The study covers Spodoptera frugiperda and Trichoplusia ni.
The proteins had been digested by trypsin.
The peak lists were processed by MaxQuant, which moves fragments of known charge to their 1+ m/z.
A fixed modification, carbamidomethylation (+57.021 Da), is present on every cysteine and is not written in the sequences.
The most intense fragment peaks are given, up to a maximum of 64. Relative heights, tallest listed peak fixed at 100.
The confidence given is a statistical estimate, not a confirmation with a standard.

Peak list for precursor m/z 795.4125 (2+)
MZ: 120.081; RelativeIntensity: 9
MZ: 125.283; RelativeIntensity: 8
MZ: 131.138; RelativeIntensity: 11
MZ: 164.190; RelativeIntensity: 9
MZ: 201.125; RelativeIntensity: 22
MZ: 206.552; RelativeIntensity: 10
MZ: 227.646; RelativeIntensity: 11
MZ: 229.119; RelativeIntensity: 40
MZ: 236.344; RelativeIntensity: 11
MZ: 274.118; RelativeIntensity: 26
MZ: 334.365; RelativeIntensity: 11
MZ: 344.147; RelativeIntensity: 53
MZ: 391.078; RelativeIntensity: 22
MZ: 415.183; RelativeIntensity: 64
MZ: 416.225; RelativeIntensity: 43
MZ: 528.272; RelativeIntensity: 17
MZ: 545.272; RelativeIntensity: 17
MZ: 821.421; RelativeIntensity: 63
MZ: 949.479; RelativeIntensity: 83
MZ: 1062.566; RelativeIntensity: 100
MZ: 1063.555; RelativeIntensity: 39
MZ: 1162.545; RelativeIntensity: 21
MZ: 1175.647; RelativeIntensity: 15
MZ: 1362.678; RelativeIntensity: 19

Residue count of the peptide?
Residues: 14.

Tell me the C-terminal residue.
R, arginine.

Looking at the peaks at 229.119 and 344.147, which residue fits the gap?
The interval measures 115.028 and matches aspartate (D), residue mass 115.027.

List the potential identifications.
DLDALLQYIEGPSR, 99%

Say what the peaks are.
a(2) 201.13
b(2) 229.12
b(3) 344.15
b(4) 415.18
y(4) 416.23
b(5) 528.27
y(5) 545.27
y(7) 821.42
y(8) 949.48
y(9) 1062.57
y(10) 1175.65